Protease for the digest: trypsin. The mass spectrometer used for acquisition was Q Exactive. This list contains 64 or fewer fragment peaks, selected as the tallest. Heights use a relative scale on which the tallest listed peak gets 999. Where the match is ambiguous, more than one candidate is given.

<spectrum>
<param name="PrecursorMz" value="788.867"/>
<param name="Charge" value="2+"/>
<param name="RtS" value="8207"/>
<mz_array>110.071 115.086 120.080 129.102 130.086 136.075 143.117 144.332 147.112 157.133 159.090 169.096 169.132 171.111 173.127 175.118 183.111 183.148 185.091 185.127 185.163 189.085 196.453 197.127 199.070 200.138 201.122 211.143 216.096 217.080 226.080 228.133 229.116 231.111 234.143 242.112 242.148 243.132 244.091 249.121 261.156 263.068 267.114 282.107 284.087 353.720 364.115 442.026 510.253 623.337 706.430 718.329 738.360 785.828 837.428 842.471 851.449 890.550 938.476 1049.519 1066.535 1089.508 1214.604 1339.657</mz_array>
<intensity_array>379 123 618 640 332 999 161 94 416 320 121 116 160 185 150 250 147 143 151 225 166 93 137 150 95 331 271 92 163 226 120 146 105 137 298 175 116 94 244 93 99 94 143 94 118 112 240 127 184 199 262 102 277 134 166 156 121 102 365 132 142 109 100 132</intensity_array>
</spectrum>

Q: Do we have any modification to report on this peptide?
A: Yes, the peptide bears oxidation on M3.

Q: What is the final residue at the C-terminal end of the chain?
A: Lysine [K].

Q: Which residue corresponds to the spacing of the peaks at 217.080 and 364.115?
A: The step is 147.035; methionine (M) with oxidation has residue mass 147.035 and matches it.

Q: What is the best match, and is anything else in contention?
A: TDM[+15.9949]FQTVDLFESK (secure)

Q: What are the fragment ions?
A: 147.112: y(1) +K, 234.143: y(2) +S, 510.253: y(4) +FE, 623.337: y(5) +L, 738.360: y(6) +D, 837.428: y(7) +V, 938.476: y(8) +T, 1066.535: y(9) +Q, 217.080: b(2) +TD, 364.115: b(3) +M[+15.9949], 129.102: y(1)-H2O, 130.086: y(1)-NH3, 199.070: b(2)-H2O, 189.085: a(2), 120.080: Imm-F

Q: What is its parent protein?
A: Transgelin (TAGLN, A0A671X4V3), residues 117 to 129; it is shared, with other genes numbering 1.

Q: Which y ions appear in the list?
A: y1, y2, y4, y5, y6, y7, y8 and y9.

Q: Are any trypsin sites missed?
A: No missed sites.

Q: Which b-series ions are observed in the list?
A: b2 and b3.